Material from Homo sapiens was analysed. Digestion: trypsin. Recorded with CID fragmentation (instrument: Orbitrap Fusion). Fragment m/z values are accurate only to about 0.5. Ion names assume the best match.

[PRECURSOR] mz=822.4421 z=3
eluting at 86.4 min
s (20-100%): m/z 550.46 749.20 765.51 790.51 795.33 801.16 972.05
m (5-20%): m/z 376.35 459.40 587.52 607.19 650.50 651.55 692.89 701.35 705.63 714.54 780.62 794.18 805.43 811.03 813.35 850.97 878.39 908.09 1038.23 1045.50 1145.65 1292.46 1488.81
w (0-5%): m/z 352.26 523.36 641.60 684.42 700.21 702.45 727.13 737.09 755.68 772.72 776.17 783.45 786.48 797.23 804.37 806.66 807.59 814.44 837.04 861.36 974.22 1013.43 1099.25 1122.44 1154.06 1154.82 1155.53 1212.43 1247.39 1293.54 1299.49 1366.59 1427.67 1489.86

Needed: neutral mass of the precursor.
The calculation (m/z − 1.00728) × 3 returns 2464.304 Da.

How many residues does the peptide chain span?
The peptide is 14 residues long.

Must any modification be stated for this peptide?
Yes - a TMT 6/10/11-plex tag on the N-terminus, a TMT 6/10/11-plex tag on K1, carbamidomethylation on C9, oxidation on M13 and a TMT 6/10/11-plex tag on K14.

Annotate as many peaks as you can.
376.35	y1
523.36	y2
550.46	b5^2
587.52	b1
607.19	b6^2
650.50	b7^2
705.63	b8-H2O^2
714.54	b8^2
765.51	y4
794.18	b9^2
850.97	b10^2
908.09	b11^2
972.05	b12^2
1045.50	b13^2

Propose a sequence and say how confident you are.
[TMT6plex]-K[TMT6plex]FSYDLSQC[Carbamidomethyl]INQM[Oxidation]K[TMT6plex] - 0.99

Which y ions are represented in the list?
y1, y2 and y4.

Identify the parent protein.
Golgi membrane protein 1 (GOLM1, Q8NBJ4), residues 151 to 164.

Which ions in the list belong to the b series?
b1, b5, b6, b7, b8, b9, b10, b11, b12 and b13.

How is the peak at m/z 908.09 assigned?
m/z 908.09 corresponds to b11^2, i.e. the first 11 residues (KFSYDLSQCIN), charge 2+.